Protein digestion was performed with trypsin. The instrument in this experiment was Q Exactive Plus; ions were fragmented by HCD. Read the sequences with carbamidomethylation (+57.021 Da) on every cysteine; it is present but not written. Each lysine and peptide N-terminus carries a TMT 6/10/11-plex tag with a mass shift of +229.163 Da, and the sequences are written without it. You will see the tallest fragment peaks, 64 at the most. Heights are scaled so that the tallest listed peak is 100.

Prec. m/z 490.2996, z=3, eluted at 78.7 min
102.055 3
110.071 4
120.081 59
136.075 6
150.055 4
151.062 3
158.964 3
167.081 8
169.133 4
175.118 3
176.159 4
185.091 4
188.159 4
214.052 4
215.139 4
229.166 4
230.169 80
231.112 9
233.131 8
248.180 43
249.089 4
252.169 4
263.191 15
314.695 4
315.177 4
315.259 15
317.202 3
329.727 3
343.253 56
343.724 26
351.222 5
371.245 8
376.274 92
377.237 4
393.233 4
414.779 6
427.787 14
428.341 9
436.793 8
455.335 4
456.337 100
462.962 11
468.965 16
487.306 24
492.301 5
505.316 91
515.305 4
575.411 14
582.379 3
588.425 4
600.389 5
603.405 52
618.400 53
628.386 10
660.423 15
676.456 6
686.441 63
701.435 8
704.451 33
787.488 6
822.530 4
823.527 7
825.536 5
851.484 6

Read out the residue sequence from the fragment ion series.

Precursor at m/z 490.2996 and 3+, hence neutral mass 1467.877 Da.

Starting from water plus a proton (19.018), the y series reads from the C-terminus:
y1 376.274: +357.256 = K(+229.16)
y2 505.316: +129.042 = E
y3 618.400: +113.084 = L/I
What remains between the final y ion and the whole peptide (MH+)? 850.48 = a gap, not read here

Reading from the N-terminal end, the b series starts at a proton (1.007):
b1 343.253: +342.246 = L/I with the terminal +229.16
b2 456.337: +113.084 = L/I
b3 603.405: +147.068 = F
b4 704.451: +101.046 = T
b5 851.484: +147.033 = M(+15.99)
Remainder from the last b ion to MH+ minus water: 599.39 = a gap, not read here

Calculated mass 1467.878 Da; matched peptide LLFTM[Oxidation]LEK. These steps cannot tell L from I.

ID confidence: 99%
Fragment matches: b2 at 456.337, y1 at 376.274, y2 at 505.316, whole tag at 230.169, b4-H2O at 686.441, imm(F) at 120.081, b1 at 343.253, y3 at 618.400, b3 at 603.405, b4 at 704.451, y2-H2O at 487.306, precursor-CH4SO^3 at 468.965, a1 at 315.259, a3 at 575.411, a2 at 428.341, y4-CH4SO at 701.435, b5-CH4SO at 787.488, b5 at 851.484, a4 at 676.456, y3-H2O at 600.389, internal-TM[Oxidation] at 249.089, imm(E) at 102.055